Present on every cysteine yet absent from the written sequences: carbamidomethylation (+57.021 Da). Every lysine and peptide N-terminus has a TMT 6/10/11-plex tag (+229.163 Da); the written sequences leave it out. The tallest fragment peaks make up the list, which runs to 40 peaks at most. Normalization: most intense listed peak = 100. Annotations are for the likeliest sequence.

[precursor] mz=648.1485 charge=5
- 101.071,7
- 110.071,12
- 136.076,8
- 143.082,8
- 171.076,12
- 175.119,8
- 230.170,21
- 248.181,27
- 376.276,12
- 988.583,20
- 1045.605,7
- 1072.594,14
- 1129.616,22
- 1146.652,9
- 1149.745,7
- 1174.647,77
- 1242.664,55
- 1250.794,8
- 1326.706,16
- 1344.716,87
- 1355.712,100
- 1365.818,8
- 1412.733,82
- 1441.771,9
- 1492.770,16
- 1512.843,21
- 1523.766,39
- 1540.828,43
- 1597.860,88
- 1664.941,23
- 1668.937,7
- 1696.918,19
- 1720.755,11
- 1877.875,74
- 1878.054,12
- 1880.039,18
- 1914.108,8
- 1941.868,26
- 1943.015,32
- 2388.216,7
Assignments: 175.119 is y1, 1072.594 is y8, 1129.616 is y9, 1242.664 is y10, 1355.712 is y11, 1412.733 is y12, 988.583 is b6, 1045.605 is b7, 1174.647 is b8, 1344.716 is b10, 1441.771 is b11, 1540.828 is b12, 1597.860 is b13, 1696.918 is b14, 1523.766 is y13-NH3, 1326.706 is b10-H2O, 1146.652 is a8, 1512.843 is a12, 1668.937 is a14, 143.082 is internal P(ox)G-CO, 171.076 is internal P(ox)G, 101.071 is imm. Q, 230.170 is tag ion
Peptide: GDTGAKGEP(ox)GPVGVQGP(ox)P(ox)GPAGEEGKR
Confidence: favoured
Observed mass: 3235.706 Da

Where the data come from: The sample comes from Homo sapiens. The sample: material: esophageal biopsy; multiplexed: Barrett's esophagus, paired adjacent normal and non-Barrett's control biopsies. The sample was digested using trypsin. The instrument was Q Exactive HF-X. Processing: isotope clusters collapsed and converted to charge 1; other peaks left as measured.